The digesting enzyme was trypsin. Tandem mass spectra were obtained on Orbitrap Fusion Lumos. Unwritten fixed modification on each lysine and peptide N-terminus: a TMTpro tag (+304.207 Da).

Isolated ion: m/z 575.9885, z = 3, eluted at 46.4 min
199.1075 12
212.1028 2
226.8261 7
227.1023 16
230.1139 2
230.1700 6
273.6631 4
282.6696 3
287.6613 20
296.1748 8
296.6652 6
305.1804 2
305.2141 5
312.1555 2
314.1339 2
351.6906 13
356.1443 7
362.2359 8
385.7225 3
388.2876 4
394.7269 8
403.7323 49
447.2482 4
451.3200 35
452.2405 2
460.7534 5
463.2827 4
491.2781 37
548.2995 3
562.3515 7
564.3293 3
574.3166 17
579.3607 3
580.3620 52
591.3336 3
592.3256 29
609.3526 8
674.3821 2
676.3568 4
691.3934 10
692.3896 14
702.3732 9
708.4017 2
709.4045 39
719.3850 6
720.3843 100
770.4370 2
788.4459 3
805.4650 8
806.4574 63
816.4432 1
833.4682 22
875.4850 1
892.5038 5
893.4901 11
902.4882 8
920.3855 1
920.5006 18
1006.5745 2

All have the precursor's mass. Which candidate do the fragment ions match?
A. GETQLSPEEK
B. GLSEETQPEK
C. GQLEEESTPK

GETQLSPEEK, option A. The b and y ions that match come to 14 for A, 6 for B and 2 for C.

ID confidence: 0.99
Assignments: 720.3843 is b4, 806.4574 is y4, 580.3620 is y2, 403.7323 is y4++, 709.4045 is y3, 491.2781 is b2, 451.3200 is y1, 592.3256 is b3, 833.4682 is b5, 920.5006 is b6, 574.3166 is b3-H2O, 227.1023 is internal PE, 692.3896 is a4, 199.1075 is internal PE-CO, 893.4901 is y5, 691.3934 is y3-H2O, 702.3732 is b4-H2O, 394.7269 is y4-H2O++, 902.4882 is b6-H2O, 362.2359 is b1, 562.3515 is y2-H2O, 356.1443 is internal PEE, 305.2141 is whole tag, 892.5038 is a6, 463.2827 is a2, 447.2482 is y5++, 788.4459 is y4-H2O, 564.3293 is a3, 212.1028 is internal TQ-H2O, 230.1139 is internal TQ, 314.1339 is internal SPE, 1006.5745 is y6, 816.4432 is b5-NH3, 875.4850 is y5-H2O